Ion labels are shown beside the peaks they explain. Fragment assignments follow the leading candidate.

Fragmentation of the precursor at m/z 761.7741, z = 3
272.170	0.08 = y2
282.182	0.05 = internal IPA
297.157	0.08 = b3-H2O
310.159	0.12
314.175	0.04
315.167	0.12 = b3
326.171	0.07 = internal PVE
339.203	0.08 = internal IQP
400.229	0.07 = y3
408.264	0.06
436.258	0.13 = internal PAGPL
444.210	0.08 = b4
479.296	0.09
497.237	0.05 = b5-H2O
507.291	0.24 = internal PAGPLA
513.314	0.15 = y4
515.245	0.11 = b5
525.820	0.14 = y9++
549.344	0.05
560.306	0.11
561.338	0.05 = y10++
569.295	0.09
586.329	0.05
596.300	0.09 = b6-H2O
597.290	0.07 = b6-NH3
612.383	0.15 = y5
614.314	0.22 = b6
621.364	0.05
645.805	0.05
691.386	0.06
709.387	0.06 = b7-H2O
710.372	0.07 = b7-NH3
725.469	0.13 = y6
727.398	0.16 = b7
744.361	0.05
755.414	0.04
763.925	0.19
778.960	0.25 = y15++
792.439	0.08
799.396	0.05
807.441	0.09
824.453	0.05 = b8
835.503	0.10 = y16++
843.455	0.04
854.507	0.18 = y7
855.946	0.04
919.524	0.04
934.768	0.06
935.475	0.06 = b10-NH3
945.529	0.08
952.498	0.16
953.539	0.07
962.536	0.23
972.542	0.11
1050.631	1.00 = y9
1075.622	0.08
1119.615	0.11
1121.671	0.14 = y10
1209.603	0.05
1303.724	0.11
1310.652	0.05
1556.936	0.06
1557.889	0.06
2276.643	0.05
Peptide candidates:
- NSIEAVIPAGPLAPVEIVIQPR (99%)
Modifications: none; Chemical formula: C104H175N27O30; Theoretical neutral mass: 2282.2998 Da; Matched intensity: 62%; Backbone bonds with an ion: 14 of 21; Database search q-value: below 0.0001; Measured neutral mass: 2282.300 Da

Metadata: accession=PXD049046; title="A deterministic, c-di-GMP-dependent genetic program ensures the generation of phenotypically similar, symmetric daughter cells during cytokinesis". The sample derives from Myxococcus xanthus. Sample details: material: cells; treatment: biotin 100 µM and cephalexin 35 µg/ml; time: 4 h; medium: 1% CTT liquid medium; extract: streptavidin enrichment of biotinylated proteins, on-bead tryptic digest. The digestion used trypsin. The fragmentation method was HCD, and the measurements were made on Orbitrap Exploris 480.